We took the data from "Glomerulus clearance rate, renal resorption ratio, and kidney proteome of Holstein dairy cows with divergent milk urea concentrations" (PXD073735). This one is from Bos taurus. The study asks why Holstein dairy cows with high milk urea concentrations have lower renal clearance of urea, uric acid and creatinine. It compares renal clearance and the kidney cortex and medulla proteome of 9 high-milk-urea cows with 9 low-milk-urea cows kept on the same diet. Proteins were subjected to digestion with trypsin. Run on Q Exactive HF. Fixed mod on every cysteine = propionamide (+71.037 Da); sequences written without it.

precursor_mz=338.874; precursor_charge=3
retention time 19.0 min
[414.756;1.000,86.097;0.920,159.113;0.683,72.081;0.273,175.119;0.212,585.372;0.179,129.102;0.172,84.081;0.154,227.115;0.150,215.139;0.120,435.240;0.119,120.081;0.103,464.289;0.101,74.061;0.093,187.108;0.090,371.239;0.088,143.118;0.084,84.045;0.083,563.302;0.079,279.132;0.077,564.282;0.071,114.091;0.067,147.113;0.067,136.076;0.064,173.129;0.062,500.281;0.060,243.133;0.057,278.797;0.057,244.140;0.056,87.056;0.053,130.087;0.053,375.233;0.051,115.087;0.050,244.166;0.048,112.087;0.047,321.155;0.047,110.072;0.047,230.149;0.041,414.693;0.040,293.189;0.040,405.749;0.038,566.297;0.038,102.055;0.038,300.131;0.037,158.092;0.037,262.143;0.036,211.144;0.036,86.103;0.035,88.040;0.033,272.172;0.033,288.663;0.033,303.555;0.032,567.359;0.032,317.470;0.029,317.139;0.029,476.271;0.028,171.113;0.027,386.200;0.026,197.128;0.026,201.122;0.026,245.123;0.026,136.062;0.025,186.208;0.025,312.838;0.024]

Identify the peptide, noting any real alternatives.
1) SVSRPLLSR	99%

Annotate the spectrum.
175.119: y1+, 375.233: y3+, 585.372: y5+, 293.189: y5++, 371.239: y6++, 414.756: y7++, 464.289: y8++, 187.108: b2+, 158.092: y1-NH3+, 244.140: y2-H2O+, 245.123: y2-NH3+, 567.359: y5-H2O+, 405.749: y7-H2O++, 159.113: a2+, 173.129: internal LS-CO, 201.122: internal LS, 211.144: internal PL, 72.081: immonium V, 86.097: immonium L/I, 112.087: immonium R-NH3

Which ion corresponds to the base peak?
m/z 414.756 = y7++; the last 7 residues (SRPLLSR), charge 2+.